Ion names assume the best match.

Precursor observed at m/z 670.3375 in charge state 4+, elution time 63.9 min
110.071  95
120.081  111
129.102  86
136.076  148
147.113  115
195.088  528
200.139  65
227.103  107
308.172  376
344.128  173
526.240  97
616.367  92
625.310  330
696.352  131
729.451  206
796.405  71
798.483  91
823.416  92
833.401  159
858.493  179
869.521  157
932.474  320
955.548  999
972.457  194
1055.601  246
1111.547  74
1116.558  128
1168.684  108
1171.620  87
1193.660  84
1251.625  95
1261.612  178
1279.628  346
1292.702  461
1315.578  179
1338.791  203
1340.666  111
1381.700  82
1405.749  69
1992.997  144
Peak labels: 147.113 = y1; 616.367 = y5; 729.451 = y6; 858.493 = y7; 955.548 = y8; 1171.620 = y10; 195.088 = b2; 308.172 = b3; 696.352 = b7; 833.401 = b8; 932.474 = b9; 1116.558 = b11; 1279.628 = b12; 129.102 = y1-18; 1381.700 = y12-18; 1261.612 = b12-18; 1251.625 = a12; 227.103 = internal PE; 344.128 = internal PMD; 526.240 = internal PGAYH; 625.310 = internal PGAYHV; 110.071 = Imm-H; 136.076 = Imm-Y
Peptide: GHIPGAYHVPSYPMDTPELEQVLK
Est. probability: 99%
Mods: none; Calculated monoisotopic mass: 2677.3210 Da; Mass error: -0.0 ppm; Cleavages seen: 13 of 23; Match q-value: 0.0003; Neutral mass: 2677.321 Da; Order not shown by the fragments: G1-H2, P4-Y7, P10-S11, P13-M14, D15-T16, E20-L23

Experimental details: Digestion: trypsin. The measurements were made on Orbitrap Exploris 480.